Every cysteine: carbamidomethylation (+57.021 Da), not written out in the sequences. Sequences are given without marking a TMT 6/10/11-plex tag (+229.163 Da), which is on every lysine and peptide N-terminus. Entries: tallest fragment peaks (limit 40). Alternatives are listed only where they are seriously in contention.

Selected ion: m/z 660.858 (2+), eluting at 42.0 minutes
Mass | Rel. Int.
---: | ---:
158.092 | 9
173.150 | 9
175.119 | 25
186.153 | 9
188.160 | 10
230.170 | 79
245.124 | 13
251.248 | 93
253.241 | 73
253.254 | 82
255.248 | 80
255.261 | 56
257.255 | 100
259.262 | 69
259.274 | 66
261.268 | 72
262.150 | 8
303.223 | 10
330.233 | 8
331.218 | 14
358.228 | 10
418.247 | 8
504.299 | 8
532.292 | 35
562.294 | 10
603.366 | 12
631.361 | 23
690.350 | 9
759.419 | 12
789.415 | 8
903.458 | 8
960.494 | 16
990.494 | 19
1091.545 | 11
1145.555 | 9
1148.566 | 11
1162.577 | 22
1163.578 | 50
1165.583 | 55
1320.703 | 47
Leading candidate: TSNVQGSGVSR
Conf.: secure
PTMs: only the fixed ones; Elemental formula: C50[13C]4H94N17[15N]O20; Monoisotopic mass: 1319.6996 Da; From protein: V-type H+-transporting ATPase S1 subunit (MGAL_10B088486, A0A8B6CFM7); Precursor neutral mass: 1319.701 Da; Order not fixed by the main ion series: G6-G8
Annotated peaks: y1+ = 175.12, y2+ = 262.15, y6+ = 562.29, y7+ = 690.35, y8+ = 789.42, y10+ = 990.49, b1+ = 331.22, b2+ = 418.25, b3+ = 532.29, b4+ = 631.36, b5+ = 759.42, b8+ = 960.49, y1-NH3+ = 158.09, y2-NH3+ = 245.12, a1+ = 303.22, a3+ = 504.30, a4+ = 603.37, precursor+ = 1320.70, whole tag = 230.17

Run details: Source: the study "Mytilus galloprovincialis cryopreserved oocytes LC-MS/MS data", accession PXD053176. Species of origin: Mytilus galloprovincialis. Experimental condition: material: oocytes; multiplexed conditions: seawater control, DMSO 1.5 M, ethylene glycol 1.5 M, each cryoprotectant with flash freezing or monitored slow freezing; fraction: 3. enzyme=trypsin. Acquisition was done on LTQ Orbitrap Elite.